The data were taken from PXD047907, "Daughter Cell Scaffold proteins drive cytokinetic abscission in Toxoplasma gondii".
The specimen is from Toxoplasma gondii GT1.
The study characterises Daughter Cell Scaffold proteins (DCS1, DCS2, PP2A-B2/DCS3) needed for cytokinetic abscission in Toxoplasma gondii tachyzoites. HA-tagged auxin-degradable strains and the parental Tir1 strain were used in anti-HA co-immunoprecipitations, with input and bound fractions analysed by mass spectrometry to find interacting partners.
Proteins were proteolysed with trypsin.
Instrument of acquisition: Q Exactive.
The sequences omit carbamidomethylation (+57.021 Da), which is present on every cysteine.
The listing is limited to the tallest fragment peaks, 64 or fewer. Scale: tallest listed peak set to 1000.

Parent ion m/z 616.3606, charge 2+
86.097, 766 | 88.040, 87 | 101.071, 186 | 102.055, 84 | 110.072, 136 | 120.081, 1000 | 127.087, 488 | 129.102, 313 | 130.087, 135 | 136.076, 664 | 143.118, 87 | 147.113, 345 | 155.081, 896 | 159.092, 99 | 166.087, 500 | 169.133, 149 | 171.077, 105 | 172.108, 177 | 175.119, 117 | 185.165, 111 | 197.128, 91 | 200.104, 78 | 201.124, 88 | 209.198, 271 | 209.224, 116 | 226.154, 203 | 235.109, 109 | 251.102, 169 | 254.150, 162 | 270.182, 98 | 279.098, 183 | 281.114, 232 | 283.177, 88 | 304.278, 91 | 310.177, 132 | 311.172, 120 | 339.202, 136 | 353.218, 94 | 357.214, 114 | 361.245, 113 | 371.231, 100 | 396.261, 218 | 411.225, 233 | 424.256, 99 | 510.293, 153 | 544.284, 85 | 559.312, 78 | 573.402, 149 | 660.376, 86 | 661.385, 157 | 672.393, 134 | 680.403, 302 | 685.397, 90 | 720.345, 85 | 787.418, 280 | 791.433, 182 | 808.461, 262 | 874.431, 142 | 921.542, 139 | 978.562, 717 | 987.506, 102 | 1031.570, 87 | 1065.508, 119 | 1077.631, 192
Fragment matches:
147.11  y1
310.18  y2
411.23  y3
510.29  y4
680.40  y6
808.46  y7
921.54  y8
978.56  y9
1077.63  y10
155.08  b2
254.15  b3
311.17  b4
424.26  b5
129.10  y1-H2O
130.09  y1-NH3
791.43  y7-NH3
127.09  a2
226.15  a3
283.18  a4
396.26  a5
169.13  internal PV-CO
197.13  internal PV
201.12  internal VT
270.18  internal VGL
86.10  imm L/I
101.07  imm Q
136.08  imm Y
Top candidate: GPVGLQGLVTYK (99%)
Error: +7.6 ppm; Intensity explained: 56%; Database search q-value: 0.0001; Protein: glutamate-5-semialdehyde dehydrogenase (TGGT1_270550, A0A125YZ40); Precursor neutral mass: 1230.707 Da
Another precursor seems to contribute: KLESTIDYDF (2+), giving y1 166.09, y2 281.11, b3 371.23, b5 559.31, b6 672.39, b7 787.42, b9 1065.51